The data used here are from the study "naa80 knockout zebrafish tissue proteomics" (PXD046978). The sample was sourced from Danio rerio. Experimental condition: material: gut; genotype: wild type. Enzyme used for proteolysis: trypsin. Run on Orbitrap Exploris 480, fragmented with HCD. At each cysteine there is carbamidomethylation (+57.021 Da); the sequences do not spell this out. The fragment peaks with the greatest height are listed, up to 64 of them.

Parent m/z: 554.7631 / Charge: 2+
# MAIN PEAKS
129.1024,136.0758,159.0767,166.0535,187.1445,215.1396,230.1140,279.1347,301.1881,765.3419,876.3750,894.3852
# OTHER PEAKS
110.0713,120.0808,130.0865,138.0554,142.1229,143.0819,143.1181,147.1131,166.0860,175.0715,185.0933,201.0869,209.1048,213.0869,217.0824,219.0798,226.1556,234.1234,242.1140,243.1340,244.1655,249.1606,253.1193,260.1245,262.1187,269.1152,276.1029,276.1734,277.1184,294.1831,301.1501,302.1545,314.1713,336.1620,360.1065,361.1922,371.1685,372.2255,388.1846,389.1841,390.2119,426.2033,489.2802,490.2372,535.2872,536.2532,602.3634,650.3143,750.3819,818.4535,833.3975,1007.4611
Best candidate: TIEDDYAGPK (near certain)
Modified residues: none | Molecular formula: C48H73N11O19 | Monoisotopic mass: 1107.5084 Da | Precursor error: +2.9 ppm | Bonds covered: 9 of 9 | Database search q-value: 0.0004 | From protein: Serine/threonine-protein phosphatase (ppp5c, F6NMN3) | Organism: Danio rerio
Fragment matches:
* 147.1131 = y1
* 244.1655 = y2
* 301.1881 = y3
* 372.2255 = y4
* 535.2872 = y5
* 650.3143 = y6
* 765.3419 = y7
* 894.3852 = y8
* 1007.4611 = y9
* 215.1396 = b2
* 129.1024 = y1-H2O
* 130.0865 = y1-NH3
* 226.1556 = y2-H2O
* 876.3750 = y8-H2O
* 187.1445 = a2
* 243.1340 = int(IE)
* 360.1065 = int(EDD)
* 389.1841 = int(YAGP)
* 136.0758 = imm Y